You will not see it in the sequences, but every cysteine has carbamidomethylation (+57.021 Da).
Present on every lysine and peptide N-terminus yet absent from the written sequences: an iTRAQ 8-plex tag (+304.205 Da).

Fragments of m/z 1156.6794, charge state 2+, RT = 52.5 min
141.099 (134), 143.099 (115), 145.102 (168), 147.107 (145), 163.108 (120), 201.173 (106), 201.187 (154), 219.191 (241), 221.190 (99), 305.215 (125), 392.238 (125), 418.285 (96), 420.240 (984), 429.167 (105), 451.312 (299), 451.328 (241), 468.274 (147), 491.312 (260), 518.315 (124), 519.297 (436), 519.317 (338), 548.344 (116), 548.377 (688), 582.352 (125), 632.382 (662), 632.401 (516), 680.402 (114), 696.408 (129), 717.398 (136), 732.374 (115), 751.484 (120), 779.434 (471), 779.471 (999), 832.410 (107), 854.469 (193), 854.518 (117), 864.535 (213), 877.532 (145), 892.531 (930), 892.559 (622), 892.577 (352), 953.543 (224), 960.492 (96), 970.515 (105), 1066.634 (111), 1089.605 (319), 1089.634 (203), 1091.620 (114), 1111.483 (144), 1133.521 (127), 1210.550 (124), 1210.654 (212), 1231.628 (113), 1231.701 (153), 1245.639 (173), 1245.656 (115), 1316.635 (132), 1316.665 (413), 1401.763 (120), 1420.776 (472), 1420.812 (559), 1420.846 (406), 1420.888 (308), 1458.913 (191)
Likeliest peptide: DVIFLPISGLVGTNMK
Assignment confidence: almost certain
PTMs: only the fixed ones
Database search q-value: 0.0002
Neutral mass: 2311.344 Da
Stretches of unproven order: P6-I7, S8-G9, G12-T13
Annotation: y1 +K (451.312); y2 +M (582.352); y3 +N (696.408); y5 +GT (854.469); y6 +V (953.543); y7 +L (1066.634); y9 +SG (1210.654); y11 +PI (1420.812); b1 +D (420.240); b2 +V (519.317); b3 +I (632.401); b4 +F (779.471); b5 +L (892.531); b11 (1458.913); y4-18 (779.434); a1 (392.238); a2 (491.312); tag ion (305.215)

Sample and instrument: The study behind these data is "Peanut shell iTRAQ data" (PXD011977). The biological source of the sample is Arachis hypogaea. Conditions of this sample: run type: fraction series; material: shell; extract: high-pH reversed-phase peptide fraction; itraq channels: mixed treatment conditions. The digestion used trypsin. Tandem mass spectra were obtained on TripleTOF 5600.